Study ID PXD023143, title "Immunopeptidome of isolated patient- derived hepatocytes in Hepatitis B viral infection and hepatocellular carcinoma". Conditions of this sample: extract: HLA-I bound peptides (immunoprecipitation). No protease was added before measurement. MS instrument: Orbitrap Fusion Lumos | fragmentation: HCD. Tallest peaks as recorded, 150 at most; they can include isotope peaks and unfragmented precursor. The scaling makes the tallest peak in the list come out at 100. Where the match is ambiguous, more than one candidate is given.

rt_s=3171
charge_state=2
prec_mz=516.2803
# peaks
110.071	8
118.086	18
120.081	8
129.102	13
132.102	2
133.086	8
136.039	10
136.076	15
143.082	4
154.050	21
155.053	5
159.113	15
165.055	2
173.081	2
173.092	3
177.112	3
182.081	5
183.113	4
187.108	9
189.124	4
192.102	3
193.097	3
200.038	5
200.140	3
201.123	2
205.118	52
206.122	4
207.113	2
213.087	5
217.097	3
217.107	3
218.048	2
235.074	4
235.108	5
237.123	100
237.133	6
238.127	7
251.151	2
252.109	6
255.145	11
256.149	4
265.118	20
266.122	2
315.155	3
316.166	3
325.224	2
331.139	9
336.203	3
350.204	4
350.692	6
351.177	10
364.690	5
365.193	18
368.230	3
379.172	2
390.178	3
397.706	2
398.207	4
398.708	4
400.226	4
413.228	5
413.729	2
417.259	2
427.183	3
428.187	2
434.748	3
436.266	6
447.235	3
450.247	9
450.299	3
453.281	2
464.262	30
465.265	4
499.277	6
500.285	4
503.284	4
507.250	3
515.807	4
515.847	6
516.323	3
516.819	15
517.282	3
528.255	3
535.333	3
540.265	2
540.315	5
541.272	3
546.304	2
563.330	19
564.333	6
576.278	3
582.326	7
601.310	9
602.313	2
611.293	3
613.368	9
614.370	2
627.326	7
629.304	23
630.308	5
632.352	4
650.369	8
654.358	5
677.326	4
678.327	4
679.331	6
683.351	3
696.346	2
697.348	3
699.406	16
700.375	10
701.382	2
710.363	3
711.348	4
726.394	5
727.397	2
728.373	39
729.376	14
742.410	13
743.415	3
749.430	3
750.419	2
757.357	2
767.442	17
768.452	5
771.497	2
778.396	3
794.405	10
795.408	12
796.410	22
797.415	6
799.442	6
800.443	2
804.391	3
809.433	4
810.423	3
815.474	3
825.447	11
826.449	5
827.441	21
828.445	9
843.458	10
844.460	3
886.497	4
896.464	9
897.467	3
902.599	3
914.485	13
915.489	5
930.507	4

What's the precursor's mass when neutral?
1030.546 Da, i.e. (m/z − 1.00728) × 2.

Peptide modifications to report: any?
No, none.

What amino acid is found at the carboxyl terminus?
Valine, symbol V.

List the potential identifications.
1. TYINHVVSV	very strong, 99%

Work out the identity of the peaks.
- 110.071: immonium H
- 118.086: y1
- 136.076: immonium Y
- 187.108: y2-H2O
- 205.118: y2
- 206.122: y2 M+1
- 237.123: a2
- 237.133: internal HV
- 238.127: a2 M+1
- 252.109: internal NH
- 265.118: b2
- 266.122: b2 M+1
- 315.155: b5^2
- 336.203: internal HVV
- 350.204: a3
- 351.177: internal NHV
- 364.690: b6^2
- 365.193: internal INH
- 450.247: internal NHVV
- 464.262: internal INHV
- 465.265: internal INHV M+1
- 528.255: internal YINH
- 540.315: y5
- 601.310: a5
- 602.313: a5 M+1
- 611.293: b5-H2O
- 629.304: b5
- 630.308: b5 M+1
- 654.358: y6
- 700.375: a6
- 701.382: a6 M+1
- 710.363: b6-H2O
- 711.348: b6-NH3
- 728.373: b6
- 729.376: b6 M+1
- 749.430: y7-H2O
- 750.419: y7-NH3
- 767.442: y7
- 768.452: y7 M+1
- 799.442: a7
- 800.443: a7 M+1
- 809.433: b7-H2O
- 810.423: b7-NH3
- 827.441: b7
- 828.445: b7 M+1
- 896.464: b8-H2O
- 897.467: b8-H2O M+1
- 930.507: y8
Looks chimeric with: SM(ox)PDVDLHV/2 at m/z 514.74, with b2 235.074, y2 255.145, y3 368.230, y5 582.326, y6 697.348, y7 794.405